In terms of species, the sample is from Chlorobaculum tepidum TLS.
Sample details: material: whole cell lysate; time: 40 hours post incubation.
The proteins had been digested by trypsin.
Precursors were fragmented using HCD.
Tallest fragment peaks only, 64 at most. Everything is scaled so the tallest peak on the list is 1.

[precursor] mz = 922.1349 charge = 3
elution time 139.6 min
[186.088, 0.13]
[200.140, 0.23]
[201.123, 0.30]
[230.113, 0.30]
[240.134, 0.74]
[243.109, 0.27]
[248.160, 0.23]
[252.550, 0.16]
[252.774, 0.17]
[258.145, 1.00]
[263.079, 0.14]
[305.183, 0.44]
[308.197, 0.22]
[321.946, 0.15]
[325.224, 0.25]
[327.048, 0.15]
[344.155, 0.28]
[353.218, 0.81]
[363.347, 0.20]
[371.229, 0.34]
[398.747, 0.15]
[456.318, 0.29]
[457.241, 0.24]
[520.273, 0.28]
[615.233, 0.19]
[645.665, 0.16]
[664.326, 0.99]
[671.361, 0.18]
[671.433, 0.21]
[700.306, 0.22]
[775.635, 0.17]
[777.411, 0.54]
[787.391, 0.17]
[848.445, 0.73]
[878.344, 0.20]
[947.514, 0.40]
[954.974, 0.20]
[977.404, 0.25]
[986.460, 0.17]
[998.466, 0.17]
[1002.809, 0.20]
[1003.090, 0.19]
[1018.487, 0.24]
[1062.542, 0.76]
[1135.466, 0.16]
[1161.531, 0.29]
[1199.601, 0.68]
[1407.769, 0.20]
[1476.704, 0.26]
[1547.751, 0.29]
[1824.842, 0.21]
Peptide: GLSLLTQNLYNANYHDVAIGSSQGTK
Reliability: 99%
Modifications: none | Calculated monoisotopic mass: 2763.3828 Da | Mass error: +0.0 ppm | Backbone bonds with an ion: 14 of 25 | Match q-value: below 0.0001 | Protein: Uncharacterized protein (CT0828, Q8KE62) | Position in protein: 130-155
Fragment ions:
[186.088, 0.13] = internal-NA
[200.140, 0.23] = unknown
[201.123, 0.30] = internal-LS
[230.113, 0.30] = internal-TQ
[240.134, 0.74] = b3-H2O
[243.109, 0.27] = internal-QN
[248.160, 0.23] = y2
[252.550, 0.16] = unknown
[252.774, 0.17] = unknown
[258.145, 1.00] = b3
[263.079, 0.14] = unknown
[305.183, 0.44] = y3
[308.197, 0.22] = unknown
[321.946, 0.15] = unknown
[325.224, 0.25] = unknown
[327.048, 0.15] = unknown
[344.155, 0.28] = internal-TQN
[353.218, 0.81] = b4-H2O
[363.347, 0.20] = unknown
[371.229, 0.34] = b4
[398.747, 0.15] = unknown
[456.318, 0.29] = unknown
[457.241, 0.24] = internal-LTQN
[520.273, 0.28] = y5
[615.233, 0.19] = unknown
[645.665, 0.16] = unknown
[664.326, 0.99] = y7
[671.361, 0.18] = unknown
[671.433, 0.21] = unknown
[700.306, 0.22] = unknown
[775.635, 0.17] = unknown
[777.411, 0.54] = y8
[787.391, 0.17] = unknown
[848.445, 0.73] = y9
[878.344, 0.20] = unknown
[947.514, 0.40] = y10
[954.974, 0.20] = unknown
[977.404, 0.25] = unknown
[986.460, 0.17] = unknown
[998.466, 0.17] = unknown
[1002.809, 0.20] = unknown
[1003.090, 0.19] = unknown
[1018.487, 0.24] = unknown
[1062.542, 0.76] = y11
[1135.466, 0.16] = unknown
[1161.531, 0.29] = unknown
[1199.601, 0.68] = y12
[1407.769, 0.20] = unknown
[1476.704, 0.26] = y14
[1547.751, 0.29] = y15
[1824.842, 0.21] = y17